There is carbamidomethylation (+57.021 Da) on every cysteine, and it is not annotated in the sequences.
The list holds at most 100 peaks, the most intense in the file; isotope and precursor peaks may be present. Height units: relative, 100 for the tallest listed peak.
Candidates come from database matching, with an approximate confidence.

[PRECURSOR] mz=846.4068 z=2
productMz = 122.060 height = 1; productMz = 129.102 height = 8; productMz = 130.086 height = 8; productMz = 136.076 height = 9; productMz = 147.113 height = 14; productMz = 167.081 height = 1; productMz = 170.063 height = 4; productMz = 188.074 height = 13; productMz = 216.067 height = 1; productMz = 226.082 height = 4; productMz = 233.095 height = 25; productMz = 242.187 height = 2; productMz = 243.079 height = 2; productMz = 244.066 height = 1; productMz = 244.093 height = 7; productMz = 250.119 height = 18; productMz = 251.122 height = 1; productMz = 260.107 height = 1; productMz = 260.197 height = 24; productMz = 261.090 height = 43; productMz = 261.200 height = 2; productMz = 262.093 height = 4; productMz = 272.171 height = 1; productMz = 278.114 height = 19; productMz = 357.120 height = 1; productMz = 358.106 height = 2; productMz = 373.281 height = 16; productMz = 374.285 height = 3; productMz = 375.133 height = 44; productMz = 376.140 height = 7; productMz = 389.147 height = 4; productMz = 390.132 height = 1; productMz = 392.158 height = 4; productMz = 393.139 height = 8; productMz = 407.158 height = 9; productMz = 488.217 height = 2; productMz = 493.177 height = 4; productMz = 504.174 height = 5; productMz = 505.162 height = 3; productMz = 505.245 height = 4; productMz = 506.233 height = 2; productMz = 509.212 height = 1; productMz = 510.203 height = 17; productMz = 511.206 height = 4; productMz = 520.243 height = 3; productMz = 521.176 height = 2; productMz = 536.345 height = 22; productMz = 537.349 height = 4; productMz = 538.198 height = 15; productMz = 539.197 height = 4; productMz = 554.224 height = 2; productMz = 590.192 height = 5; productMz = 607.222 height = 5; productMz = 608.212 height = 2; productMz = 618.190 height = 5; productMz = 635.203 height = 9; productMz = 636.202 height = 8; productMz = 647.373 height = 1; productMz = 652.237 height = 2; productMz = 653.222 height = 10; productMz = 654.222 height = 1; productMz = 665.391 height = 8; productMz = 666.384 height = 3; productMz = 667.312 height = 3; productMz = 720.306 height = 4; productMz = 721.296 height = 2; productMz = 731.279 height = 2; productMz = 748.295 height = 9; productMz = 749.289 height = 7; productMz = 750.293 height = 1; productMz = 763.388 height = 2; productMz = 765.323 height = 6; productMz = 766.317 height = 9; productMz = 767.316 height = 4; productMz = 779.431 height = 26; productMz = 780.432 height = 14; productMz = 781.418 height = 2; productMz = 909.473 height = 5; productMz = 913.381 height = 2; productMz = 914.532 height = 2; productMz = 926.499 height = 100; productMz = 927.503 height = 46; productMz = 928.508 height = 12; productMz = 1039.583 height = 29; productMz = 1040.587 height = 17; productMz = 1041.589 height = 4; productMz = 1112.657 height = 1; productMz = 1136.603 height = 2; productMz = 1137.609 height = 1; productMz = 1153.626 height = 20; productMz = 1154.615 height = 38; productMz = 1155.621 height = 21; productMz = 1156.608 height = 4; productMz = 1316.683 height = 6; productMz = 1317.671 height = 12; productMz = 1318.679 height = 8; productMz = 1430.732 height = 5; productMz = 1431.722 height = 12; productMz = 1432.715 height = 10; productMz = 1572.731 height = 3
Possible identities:
  MENYNIFNEYILK isolated at M+1 | 0.50
  MENYN[+0.9840]IFNEYILK | 0.40
The 1 Da shift has two readings: isotope or deamidation.
From protein: Thyrotropin-releasing hormone-degrading ectoenzyme (TRHDE, Q9UKU6)
Species: Homo sapiens
Neutral mass: 1690.799 Da (M+1 peak)
Ion assignments, assuming the first:
129.102,y1-H2O
130.086,y1-NH3
136.076,immonium Y
147.113,y1
226.082,int EN-H2O
233.095,a2
242.187,y2-H2O
243.079,b2-H2O
244.093,int EN
250.119,int NY-CO
251.122,int NY-CO 13C
260.197,y2
261.090,b2
261.200,y2 13C
262.093,b2 13C
278.114,int NY
357.120,b3-H2O
358.106,b3-NH3
373.281,y3
374.285,y3 13C
375.133,b3
376.140,b3 13C
389.147,int ENY-H2O
392.158,int NYN
407.158,int ENY
510.203,a4
511.206,a4 13C
520.243,int NEYI
536.345,y4
537.349,y4 13C
538.198,b4
539.197,b4 13C
554.224,int FNEY
647.373,y5-H2O
652.237,b5
665.391,y5
748.295,b6-NH3
765.323,b6
779.431,y6
780.432,y6 13C
909.473,y7-NH3
926.499,y7
927.503,y7 13C
928.508,y7 13C2
1039.583,y8
1040.587,y8 13C
1041.589,y8 13C2
1136.603,y9-NH3
1137.609,y9-NH3 13C
1153.626,y9
1316.683,y10
1430.732,y11

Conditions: Sample organism: Homo sapiens. The digestion used trypsin. Fragmentation type: HCD.